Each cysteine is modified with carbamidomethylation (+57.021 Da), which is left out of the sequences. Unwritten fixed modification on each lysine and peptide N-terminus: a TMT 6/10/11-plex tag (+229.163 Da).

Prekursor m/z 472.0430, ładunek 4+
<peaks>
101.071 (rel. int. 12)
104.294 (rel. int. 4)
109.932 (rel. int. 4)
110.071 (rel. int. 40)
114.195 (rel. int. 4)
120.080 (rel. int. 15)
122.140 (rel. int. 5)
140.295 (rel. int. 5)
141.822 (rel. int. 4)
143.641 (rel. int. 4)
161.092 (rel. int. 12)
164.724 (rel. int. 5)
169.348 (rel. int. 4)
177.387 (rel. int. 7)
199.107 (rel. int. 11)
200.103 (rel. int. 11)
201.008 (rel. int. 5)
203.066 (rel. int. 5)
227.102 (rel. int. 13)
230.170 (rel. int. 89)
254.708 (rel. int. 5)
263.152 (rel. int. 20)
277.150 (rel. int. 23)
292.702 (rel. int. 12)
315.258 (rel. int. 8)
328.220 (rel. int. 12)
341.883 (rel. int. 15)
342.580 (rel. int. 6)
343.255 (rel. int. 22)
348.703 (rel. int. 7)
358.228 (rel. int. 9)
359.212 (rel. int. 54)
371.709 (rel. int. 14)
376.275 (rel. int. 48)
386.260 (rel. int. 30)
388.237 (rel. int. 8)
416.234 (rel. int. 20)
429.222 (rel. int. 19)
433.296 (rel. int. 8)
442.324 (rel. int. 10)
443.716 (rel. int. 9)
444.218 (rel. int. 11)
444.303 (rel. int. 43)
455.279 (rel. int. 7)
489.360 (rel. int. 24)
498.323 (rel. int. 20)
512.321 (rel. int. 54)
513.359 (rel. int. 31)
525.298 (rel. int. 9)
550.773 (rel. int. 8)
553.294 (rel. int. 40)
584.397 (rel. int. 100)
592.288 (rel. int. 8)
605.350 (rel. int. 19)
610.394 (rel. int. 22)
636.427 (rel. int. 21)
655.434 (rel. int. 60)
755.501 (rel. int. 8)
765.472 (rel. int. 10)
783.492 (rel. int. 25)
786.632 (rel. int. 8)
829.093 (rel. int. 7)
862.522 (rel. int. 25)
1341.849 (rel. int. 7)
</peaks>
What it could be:
#1 GEHLKPEFLK [99%]
Monoisotopic mass: 1884.1442 Da
Precursor mass error: -0.7 ppm
Backbone bonds with an ion: 8 of 9
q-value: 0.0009
Species: Felis catus
Precursor neutral mass: 1884.143 Da
Stretches of unproven order: G1-E2
Fragment annotation:
m/z 230.170: cleaved tag
m/z 512.321: b5 2+
m/z 376.275: y1
m/z 110.071: imm H
m/z 553.294: b3
m/z 862.522: y5
m/z 489.360: y2
m/z 277.150: b3 2+
m/z 610.394: y6 2+
m/z 636.427: y3
m/z 416.234: b2
m/z 120.080: imm F
m/z 341.883: b5 3+
m/z 765.472: y4
m/z 525.298: a3
m/z 388.237: a2

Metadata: organism=Felis catus. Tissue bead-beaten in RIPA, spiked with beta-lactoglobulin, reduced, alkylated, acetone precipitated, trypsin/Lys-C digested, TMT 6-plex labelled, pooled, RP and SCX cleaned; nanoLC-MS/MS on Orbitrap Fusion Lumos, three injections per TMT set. Recorded for this sample: material: kidney medulla. Digestion enzyme: trypsin. Run on Orbitrap Fusion Lumos.